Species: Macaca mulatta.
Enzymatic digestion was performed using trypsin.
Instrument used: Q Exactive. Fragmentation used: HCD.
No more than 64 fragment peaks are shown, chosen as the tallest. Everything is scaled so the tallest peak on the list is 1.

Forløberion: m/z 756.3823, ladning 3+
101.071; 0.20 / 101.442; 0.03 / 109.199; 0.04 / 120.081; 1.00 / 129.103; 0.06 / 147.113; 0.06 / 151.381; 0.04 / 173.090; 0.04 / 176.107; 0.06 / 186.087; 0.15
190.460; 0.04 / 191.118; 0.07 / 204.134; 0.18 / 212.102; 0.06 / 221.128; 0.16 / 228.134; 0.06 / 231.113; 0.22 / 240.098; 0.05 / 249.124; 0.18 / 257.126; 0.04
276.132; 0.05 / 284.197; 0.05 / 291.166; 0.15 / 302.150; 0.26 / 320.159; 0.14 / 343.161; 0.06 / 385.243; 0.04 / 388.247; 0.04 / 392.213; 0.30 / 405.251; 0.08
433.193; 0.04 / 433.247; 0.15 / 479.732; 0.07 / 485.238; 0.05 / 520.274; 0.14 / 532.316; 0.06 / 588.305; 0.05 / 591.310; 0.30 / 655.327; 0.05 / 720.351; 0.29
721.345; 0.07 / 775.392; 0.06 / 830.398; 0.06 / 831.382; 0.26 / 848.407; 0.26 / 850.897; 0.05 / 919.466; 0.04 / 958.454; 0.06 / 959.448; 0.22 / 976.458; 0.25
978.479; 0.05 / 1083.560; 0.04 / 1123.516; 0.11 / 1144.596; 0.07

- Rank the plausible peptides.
  FTALVQDLANAFQQEAQTSGK (near certain, 99%)

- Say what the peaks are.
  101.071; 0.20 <imm Q> / 101.442; 0.03 <none> / 109.199; 0.04 <none> / 120.081; 1.00 <imm F> / 129.103; 0.06 <y1-H2O> / 147.113; 0.06 <y1> / 151.381; 0.04 <none> / 173.090; 0.04 <TA internal> / 176.107; 0.06 <none> / 186.087; 0.15 <AN internal>
190.460; 0.04 <none> / 191.118; 0.07 <none> / 204.134; 0.18 <y2> / 212.102; 0.06 <none> / 221.128; 0.16 <a2> / 228.134; 0.06 <VQ internal> / 231.113; 0.22 <b2-H2O> / 240.098; 0.05 <none> / 249.124; 0.18 <b2> / 257.126; 0.04 <QQ internal>
276.132; 0.05 <FQ internal> / 284.197; 0.05 <ALV internal> / 291.166; 0.15 <y3> / 302.150; 0.26 <b3-H2O> / 320.159; 0.14 <b3> / 343.161; 0.06 <VQD internal> / 385.243; 0.04 <TALV internal> / 388.247; 0.04 <none> / 392.213; 0.30 <y4> / 405.251; 0.08 <a4>
433.193; 0.04 <none> / 433.247; 0.15 <b4> / 479.732; 0.07 <y9-H2O^2+> / 485.238; 0.05 <none> / 520.274; 0.14 <y5> / 532.316; 0.06 <b5> / 588.305; 0.05 <none> / 591.310; 0.30 <y6> / 655.327; 0.05 <none> / 720.351; 0.29 <y7>
721.345; 0.07 <none> / 775.392; 0.06 <b7> / 830.398; 0.06 <y8-H2O> / 831.382; 0.26 <y8-NH3> / 848.407; 0.26 <y8> / 850.897; 0.05 <none> / 919.466; 0.04 <none> / 958.454; 0.06 <y9-H2O> / 959.448; 0.22 <y9-NH3> / 976.458; 0.25 <y9>
978.479; 0.05 <none> / 1083.560; 0.04 <none> / 1123.516; 0.11 <y10> / 1144.596; 0.07 <b11>